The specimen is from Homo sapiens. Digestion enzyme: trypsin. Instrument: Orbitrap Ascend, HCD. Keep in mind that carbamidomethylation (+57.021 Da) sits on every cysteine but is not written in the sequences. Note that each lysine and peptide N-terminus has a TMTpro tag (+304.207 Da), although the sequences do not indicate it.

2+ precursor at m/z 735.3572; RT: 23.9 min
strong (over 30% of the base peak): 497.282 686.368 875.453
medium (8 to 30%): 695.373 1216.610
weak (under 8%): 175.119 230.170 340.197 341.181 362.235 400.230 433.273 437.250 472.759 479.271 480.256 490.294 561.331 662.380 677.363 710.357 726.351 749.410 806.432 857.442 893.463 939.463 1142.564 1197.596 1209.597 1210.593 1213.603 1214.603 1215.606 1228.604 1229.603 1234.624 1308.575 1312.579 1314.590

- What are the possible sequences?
  #1 GAGATSGS(+79.97)PPAGR, 0.99

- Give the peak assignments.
  175.12: y1, 400.23: y4, 497.28: y5, 362.24: b1, 433.27: b2, 490.29: b3, 561.33: b4, 662.38: b5, 749.41: b6, 806.43: b7, 480.26: y5-NH3, 710.36: y8-H3PO4, 939.46: y11-H3PO4, 875.45: b8-H3PO4, 686.37: p-H3PO4++, 726.35: p-H2O++

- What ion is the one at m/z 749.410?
  The peak at m/z 749.410 comes from b6, that is, the first 6 residues (GAGATS), charge 1+.